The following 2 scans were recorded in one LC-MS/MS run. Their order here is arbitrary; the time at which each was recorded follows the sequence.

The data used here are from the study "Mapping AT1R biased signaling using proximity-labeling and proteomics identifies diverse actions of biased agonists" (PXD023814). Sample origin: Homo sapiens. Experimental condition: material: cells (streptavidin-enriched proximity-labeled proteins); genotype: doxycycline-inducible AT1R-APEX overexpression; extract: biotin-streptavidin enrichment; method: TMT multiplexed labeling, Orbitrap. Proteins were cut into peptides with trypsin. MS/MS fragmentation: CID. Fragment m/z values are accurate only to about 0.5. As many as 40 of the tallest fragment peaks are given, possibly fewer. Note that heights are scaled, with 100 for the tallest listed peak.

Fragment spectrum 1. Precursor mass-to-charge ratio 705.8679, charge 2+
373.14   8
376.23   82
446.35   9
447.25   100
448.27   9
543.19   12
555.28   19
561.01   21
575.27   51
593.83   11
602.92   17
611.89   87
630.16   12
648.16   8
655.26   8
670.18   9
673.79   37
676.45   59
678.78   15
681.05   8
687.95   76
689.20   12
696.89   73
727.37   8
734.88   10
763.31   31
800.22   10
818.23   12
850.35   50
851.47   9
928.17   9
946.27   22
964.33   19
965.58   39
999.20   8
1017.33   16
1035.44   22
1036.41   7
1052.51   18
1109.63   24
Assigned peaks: y1 376.23, b5 446.35, y2 447.25, y2 M+1 448.27, b6-H2O 543.19, y9 2+ 555.28, b6 561.01, y3 575.27, y10 2+ 611.89, b7-H2O 630.16, b7 648.16, y11 2+ 655.26, y4 676.45, parent-H2O 2+ 696.89, y5 763.31, b9-H2O 818.23, y6 850.35, y6 M+1 851.47, b10-H2O 946.27, b10 964.33, y7 965.58, b11-H2O 1017.33, b11 1035.44, b11 M+1 1036.41, y8 1052.51, y9 1109.63
Candidate: TSLGSDSSTQAK(tmt)
Reliability: very strong
Other possibilities: -
Recorded at 8.0 min

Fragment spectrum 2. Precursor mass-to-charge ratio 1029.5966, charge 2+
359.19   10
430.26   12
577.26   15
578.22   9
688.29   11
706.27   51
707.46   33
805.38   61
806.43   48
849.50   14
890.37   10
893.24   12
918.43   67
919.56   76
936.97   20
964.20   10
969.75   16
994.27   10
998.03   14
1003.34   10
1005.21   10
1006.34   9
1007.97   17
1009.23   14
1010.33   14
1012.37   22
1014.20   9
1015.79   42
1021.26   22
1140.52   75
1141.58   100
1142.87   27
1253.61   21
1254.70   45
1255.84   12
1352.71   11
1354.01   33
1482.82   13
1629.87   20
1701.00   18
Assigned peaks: y3 359.19, b2 430.26, b3 577.26, y6 or b4-H2O 688.29, b4 706.27, b5 805.38, a6 890.37, b6 918.43, parent-NH3 2+ 1021.26, y10 1140.52, y11 1253.61, y12 1352.71
Candidate: (tmt)-SLFEVLPQQVTIDAIR
Reliability: very strong
Other possibilities: -
Recorded at 87.0 min